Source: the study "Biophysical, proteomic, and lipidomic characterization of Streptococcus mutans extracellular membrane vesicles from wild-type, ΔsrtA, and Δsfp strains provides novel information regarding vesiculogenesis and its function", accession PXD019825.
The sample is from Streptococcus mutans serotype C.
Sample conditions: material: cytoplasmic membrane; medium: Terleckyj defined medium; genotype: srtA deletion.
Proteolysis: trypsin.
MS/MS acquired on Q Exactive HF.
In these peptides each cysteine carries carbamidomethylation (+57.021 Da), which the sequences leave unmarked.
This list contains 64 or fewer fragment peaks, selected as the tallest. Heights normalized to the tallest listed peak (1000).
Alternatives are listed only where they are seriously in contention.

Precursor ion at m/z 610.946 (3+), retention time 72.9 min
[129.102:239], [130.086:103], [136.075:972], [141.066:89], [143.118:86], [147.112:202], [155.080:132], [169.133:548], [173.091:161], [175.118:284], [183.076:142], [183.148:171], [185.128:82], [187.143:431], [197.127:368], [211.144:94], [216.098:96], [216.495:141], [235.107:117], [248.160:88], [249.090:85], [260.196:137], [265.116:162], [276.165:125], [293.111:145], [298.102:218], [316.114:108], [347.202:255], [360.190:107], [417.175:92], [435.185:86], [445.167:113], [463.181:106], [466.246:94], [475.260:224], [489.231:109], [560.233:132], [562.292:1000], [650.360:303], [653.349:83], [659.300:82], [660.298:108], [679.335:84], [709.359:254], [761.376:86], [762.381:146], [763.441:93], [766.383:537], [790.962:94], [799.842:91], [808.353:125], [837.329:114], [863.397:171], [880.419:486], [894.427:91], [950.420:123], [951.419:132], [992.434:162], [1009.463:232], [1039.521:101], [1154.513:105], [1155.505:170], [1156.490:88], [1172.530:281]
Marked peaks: 175.118 -> y1 +R; 276.165 -> y2 +T; 347.202 -> y3 +A; 475.260 -> y4 +Q; 562.292 -> y5 +S; 709.359 -> y6 +F; 766.383 -> y7 +G; 880.419 -> y8 +N; 1009.463 -> y9 +E; 1172.530 -> y10 +Y; 316.114 -> b3 +EAD; 463.181 -> b4 +F; 560.233 -> b5 +P; 659.300 -> b6 +V; 863.397 -> y8-NH3; 992.434 -> y9-NH3; 1154.513 -> y10-H2O; 1155.505 -> y10-NH3; 183.076 -> b2-H2O; 298.102 -> b3-H2O; 445.167 -> b4-H2O; 173.091 -> a2; 435.185 -> a4; 169.133 -> internal PV-CO; 197.127 -> internal PV; 216.098 -> internal SQ; 235.107 -> internal FS; 265.116 -> internal YE-CO; 293.111 -> internal YE; 360.190 -> internal PVY; 489.231 -> internal PVYE; 660.298 -> internal PVYENG; 136.075 -> Y immonium
Assignment: EADFPVYENGFSQATR
Estimated confidence: 0.99
Calculated monoisotopic mass: 1829.8220 Da
Intensity explained: 67%
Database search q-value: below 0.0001
Organism: Streptococcus mutans
Precursor neutral mass: 1829.816 Da
Order not fixed by the main ion series: E1-D3